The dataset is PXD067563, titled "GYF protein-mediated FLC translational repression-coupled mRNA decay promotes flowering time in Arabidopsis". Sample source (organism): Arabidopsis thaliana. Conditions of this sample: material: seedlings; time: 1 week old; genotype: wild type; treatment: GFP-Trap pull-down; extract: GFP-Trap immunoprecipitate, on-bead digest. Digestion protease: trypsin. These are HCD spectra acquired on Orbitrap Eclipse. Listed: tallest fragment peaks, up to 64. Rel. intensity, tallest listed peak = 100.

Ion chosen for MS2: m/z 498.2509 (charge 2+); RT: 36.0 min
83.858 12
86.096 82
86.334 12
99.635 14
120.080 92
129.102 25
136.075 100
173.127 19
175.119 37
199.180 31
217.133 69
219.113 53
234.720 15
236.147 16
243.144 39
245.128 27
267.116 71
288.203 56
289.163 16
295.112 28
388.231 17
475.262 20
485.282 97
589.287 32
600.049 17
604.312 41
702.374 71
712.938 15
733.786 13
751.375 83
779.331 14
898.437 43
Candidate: PFFESVNR 99%
Mods: none; Matched intensity: 35%; Bonds covered: 7 of 7; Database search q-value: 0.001; Precursor neutral mass: 994.487 Da; Stretches of unproven order: none
Peak labels: 120.08 (F immonium), 175.12 (y1), 217.13 (a2), 245.13 (b2), 289.16 (y2), 388.23 (y3), 475.26 (y4), 604.31 (y5), 751.38 (y6), 898.44 (y7)